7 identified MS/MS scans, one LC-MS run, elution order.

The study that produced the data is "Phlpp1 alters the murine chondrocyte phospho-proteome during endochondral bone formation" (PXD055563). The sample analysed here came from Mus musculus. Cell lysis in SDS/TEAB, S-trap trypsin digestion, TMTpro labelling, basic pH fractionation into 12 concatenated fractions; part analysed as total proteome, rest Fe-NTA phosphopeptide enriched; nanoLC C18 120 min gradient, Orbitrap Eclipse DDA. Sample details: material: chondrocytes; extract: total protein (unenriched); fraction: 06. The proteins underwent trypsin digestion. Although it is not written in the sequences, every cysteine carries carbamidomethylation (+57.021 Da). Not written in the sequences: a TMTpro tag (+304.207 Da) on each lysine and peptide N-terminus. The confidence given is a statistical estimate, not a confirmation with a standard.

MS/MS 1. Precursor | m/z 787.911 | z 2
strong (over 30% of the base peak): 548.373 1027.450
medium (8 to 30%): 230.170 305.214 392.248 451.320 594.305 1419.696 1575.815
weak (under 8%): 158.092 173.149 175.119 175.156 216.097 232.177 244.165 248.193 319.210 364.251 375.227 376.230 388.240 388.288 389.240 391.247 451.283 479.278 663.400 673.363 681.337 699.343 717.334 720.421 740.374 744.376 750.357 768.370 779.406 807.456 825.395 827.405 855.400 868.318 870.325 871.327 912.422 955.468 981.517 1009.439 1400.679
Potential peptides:
1) SSDSSSGDPK (firm, 99%)
PTMs: only the fixed ones
Explained intensity: 70%
Stretches of unproven order: none
Annotated peaks:
548.373 → y2
1027.450 → b8
392.248 → b1
594.305 → b3
305.214 → intact tag
451.320 → y1
681.337 → b4
768.370 → b5
1009.439 → b8-H2O
855.400 → b6
981.517 → y7
912.422 → b7
827.405 → a6
479.278 → b2
740.374 → a5
364.251 → a1
807.456 → y5
720.421 → y4
779.406 → prec-NH3^2
750.357 → b5-H2O
451.283 → a2
663.400 → y3

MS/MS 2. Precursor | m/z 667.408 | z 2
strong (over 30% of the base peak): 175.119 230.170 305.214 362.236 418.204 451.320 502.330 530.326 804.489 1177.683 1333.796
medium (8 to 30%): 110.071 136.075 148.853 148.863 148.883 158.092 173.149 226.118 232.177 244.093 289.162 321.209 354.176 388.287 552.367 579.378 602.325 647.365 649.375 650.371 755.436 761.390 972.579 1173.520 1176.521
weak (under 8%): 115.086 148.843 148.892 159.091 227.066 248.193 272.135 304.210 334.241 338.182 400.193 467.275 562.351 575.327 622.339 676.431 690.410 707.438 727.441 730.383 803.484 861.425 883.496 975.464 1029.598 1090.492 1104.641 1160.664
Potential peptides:
1) GPAPQQK (firm, 99%)
PTMs: only the fixed ones
Explained intensity: 37%
Stretches of unproven order: P2-A3
Annotated peaks:
804.489 → y4
451.320 → y1
530.326 → b3
305.214 → intact tag
502.330 → a3
362.236 → b1
579.378 → y2
755.436 → b5
972.579 → y6
354.176 → int. PQQ
562.351 → y2-NH3
883.496 → b6
334.241 → a1
690.410 → y3-NH3
707.438 → y3
727.441 → a5

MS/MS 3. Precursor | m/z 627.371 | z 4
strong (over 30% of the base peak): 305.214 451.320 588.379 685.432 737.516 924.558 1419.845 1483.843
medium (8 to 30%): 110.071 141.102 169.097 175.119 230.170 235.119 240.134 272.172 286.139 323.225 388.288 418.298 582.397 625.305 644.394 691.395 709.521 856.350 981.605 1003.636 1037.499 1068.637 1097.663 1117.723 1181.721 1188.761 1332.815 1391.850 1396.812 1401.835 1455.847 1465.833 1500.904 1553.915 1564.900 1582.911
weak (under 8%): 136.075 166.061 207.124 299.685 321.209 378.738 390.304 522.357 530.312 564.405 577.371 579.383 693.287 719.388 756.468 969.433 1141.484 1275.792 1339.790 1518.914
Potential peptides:
1) KPM(+15.99)SLASGSVPAAPHK (firm, 99%)
PTMs: oxidation on M3
Explained intensity: 68%
Stretches of unproven order: P2-M3, A6-S7, P11-A12
Annotated peaks:
588.379 → y2
451.320 → y1
685.432 → y3
1483.843 → b9
924.558 → y6
1419.845 → b9-CH4SO
737.516 → b1
305.214 → intact tag
1465.833 → b9-H2O
110.071 → H immonium
169.097 → int. PA
235.119 → int. PH
1181.721 → b5
1068.637 → b4
1332.815 → b8-CH4SO
709.521 → a1
1564.900 → b10-H2O
1188.761 → b6-CH4SO
1396.812 → b8
1117.723 → b5-CH4SO
1582.911 → b10
141.102 → int. PA-CO
1455.847 → a9
240.134 → int. PAA
981.605 → b3
1275.792 → b7-CH4SO
1339.790 → b7
207.124 → int. PH-CO
1518.914 → b10-CH4SO
756.468 → y4
378.738 → y4^2

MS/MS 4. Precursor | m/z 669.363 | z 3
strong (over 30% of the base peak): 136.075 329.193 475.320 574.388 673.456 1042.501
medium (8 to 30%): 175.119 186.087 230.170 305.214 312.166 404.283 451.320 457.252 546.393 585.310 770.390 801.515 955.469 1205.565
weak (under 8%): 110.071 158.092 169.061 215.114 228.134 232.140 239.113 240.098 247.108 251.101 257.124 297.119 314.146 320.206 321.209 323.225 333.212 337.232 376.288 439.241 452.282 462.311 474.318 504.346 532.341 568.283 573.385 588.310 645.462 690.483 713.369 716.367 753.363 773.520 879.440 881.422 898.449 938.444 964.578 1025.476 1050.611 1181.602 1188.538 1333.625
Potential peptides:
1) VAVVQYSGQGQQQPGR (firm, 99%)
PTMs: only the fixed ones
Explained intensity: 84%
Stretches of unproven order: none
Annotated peaks:
574.388 → b3
475.320 → b2
329.193 → y3
673.456 → b4
136.075 → Y immonium
1042.501 → y10
770.390 → y7
801.515 → b5
955.469 → y9
404.283 → b1
1205.565 → y11
175.119 → y1
312.166 → y3-NH3
546.393 → a3
457.252 → y4
305.214 → intact tag
585.310 → y5
186.087 → int. GQ
898.449 → y8
376.288 → a1
228.134 → int. VQ
713.369 → y6
1333.625 → y12
257.124 → int. QQ
1025.476 → y10-NH3
314.146 → int. QGQ
938.444 → y9-NH3
1188.538 → y11-NH3
753.363 → y7-NH3
568.283 → y5-NH3
645.462 → a4
158.092 → y1-NH3
215.114 → y2-NH3
881.422 → y8-NH3
773.520 → a5
439.241 → y4-H2O
232.140 → y2
251.101 → int. YS
964.578 → b6

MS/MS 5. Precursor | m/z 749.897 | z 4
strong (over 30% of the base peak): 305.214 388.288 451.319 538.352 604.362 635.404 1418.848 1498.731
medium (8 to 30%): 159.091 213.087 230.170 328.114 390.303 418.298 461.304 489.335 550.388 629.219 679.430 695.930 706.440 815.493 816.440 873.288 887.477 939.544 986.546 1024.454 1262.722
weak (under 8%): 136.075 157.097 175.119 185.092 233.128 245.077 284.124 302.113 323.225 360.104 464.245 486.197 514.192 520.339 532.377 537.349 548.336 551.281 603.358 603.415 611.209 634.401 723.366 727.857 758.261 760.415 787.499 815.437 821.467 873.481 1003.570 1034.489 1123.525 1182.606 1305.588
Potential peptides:
1) IADPDAVKPDDWDEDAPSK (firm, 99%)
PTMs: only the fixed ones
Explained intensity: 69%
Stretches of unproven order: P4-D5, P9-D11, W12-E14
Annotated peaks:
635.404 → y3
604.362 → b3
538.352 → y2
1418.848 → b8
451.319 → y1
305.214 → intact tag
816.440 → b5
328.114 → int. DPD
418.298 → b1
213.087 → int. DP
887.477 → b6
815.493 → int. PDAVK
629.219 → int. PDDWD
489.335 → b2
390.303 → a1
159.091 → W immonium
986.546 → b7
706.440 → y4
185.092 → int. PS
532.377 → int. VK
603.415 → int. AVK
302.113 → int. DW
284.124 → int. ADP
760.415 → int. KPDD
157.097 → int. PS-CO
245.077 → int. DE
360.104 → int. DED
514.192 → int. PDDW
520.339 → y2-H2O
873.481 → b11^2
758.261 → int. PDDWDE
821.467 → y5

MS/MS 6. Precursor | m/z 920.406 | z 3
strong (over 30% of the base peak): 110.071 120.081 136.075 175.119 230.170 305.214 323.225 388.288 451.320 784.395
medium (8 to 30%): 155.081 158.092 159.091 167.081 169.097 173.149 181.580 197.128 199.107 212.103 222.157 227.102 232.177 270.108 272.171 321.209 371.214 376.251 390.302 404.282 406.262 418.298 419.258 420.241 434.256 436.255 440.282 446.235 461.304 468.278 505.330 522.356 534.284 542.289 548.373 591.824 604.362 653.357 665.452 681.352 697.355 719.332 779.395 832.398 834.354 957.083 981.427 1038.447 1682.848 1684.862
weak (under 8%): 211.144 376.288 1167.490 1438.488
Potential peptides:
1) DNFPGPDDFGPEEGFDASDEAAR (good, 90%)
PTMs: only the fixed ones
Explained intensity: 26%
Stretches of unproven order: P4-E12, A17-D19, E20-A22
Annotated peaks:
305.214 → intact tag
175.119 → y1
120.081 → F immonium
653.357 → a3
1038.447 → y10
681.352 → b3
534.284 → b2
420.241 → b1
834.354 → y8
158.092 → y1-NH3
719.332 → y7
270.108 → int. GPD
446.235 → y4
981.427 → y9
1167.490 → y11

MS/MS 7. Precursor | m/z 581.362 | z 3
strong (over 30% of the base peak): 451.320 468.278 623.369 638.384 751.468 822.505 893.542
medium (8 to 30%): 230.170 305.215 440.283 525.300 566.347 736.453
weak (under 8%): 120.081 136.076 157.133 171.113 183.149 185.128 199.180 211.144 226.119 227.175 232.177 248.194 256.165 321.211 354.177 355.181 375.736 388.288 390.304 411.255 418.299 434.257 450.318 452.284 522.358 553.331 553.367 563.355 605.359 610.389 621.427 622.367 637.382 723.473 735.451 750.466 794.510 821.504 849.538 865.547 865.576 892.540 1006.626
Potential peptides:
1) YGLLAAILGDK (firm, 99%)
PTMs: only the fixed ones
Explained intensity: 87%
Stretches of unproven order: none
Annotated peaks:
751.468 → b4
638.384 → b3
822.505 → b5
623.369 → y3
893.542 → b6
468.278 → b1
451.320 → y1
736.453 → y4
566.347 → y2
440.283 → a1
525.300 → b2
305.215 → intact tag
1006.626 → b7
610.389 → a3
865.547 → a6
199.180 → int. LL-CO
849.538 → y5
185.128 → int. LA
723.473 → a4
157.133 → int. LA-CO
605.359 → y3-H2O
171.113 → int. GL
794.510 → a5
227.175 → int. LL
256.165 → int. LAA
136.076 → Y immonium